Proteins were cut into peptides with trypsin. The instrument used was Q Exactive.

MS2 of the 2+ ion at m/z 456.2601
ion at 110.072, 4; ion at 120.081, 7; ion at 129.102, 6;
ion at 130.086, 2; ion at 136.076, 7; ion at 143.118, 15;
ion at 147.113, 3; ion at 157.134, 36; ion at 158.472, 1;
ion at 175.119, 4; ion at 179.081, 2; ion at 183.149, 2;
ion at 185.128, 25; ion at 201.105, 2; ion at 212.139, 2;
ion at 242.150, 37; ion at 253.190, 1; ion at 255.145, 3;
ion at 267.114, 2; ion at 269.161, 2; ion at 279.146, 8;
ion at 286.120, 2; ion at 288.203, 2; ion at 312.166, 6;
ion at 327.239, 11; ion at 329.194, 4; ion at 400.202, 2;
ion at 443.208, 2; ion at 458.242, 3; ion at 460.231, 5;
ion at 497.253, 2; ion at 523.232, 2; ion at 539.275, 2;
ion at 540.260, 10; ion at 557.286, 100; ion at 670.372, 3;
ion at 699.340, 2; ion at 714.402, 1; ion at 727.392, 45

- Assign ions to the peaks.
  557.29 y5+, 727.39 y7+, 242.15 b3+, 157.13 a2+, 185.13 b2+, 540.26 y5-NH3+, 279.15 y5++, 312.17 y3-NH3+, 460.23 y4+, 329.19 y3+, 175.12 y1+, 255.15 y2-NH3+, 670.37 y6+, 443.21 y4-NH3+, 286.12 int PMG

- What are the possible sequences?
  ALGIPMGPR
Chance of being right: 99%

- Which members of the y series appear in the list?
  y1, y3, y4, y5, y6 and y7.

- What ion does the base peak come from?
  Ion y5+ is the peak at m/z 557.286: the last 5 residues (PMGPR), charge 1+.

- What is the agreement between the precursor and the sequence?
  theoretical_mz=456.2602; error=-0.2 ppm.

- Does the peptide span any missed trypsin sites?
  Zero.